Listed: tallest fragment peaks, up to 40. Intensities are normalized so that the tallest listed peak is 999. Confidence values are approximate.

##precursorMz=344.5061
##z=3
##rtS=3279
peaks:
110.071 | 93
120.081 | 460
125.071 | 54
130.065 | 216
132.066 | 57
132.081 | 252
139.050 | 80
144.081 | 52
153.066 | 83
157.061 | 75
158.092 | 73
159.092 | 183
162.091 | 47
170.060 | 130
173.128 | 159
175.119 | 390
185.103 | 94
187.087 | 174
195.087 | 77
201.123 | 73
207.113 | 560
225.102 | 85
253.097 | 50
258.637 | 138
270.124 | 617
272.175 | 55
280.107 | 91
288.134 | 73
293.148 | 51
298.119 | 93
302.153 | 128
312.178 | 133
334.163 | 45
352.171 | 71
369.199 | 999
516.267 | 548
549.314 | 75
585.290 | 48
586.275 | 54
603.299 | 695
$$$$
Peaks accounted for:
- 110.071: immonium H
- 120.081: immonium F
- 158.092: y1-NH3
- 159.092: immonium W
- 173.128: int LS-CO
- 175.119: y1
- 185.103: y3²⁺
- 195.087: int GH
- 201.123: int LS
- 258.637: y4²⁺
- 288.134: a2
- 293.148: y5-H2O²⁺
- 298.119: b2-H2O
- 302.153: y5²⁺
- 312.178: y2
- 352.171: y3-NH3
- 369.199: y3
- 516.267: y4
- 585.290: y5-H2O
- 586.275: y5-NH3
- 603.299: y5
Interpretation: EWLSFGHR [leaning, 65%] / EWISFGHR [doubtful, 35%]
The I/L forms fit the peaks equally well.
Observed mass: 1030.496 Da

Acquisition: Derived from Homo sapiens. Enzymatic digestion was performed using trypsin. The method of fragmentation was HCD.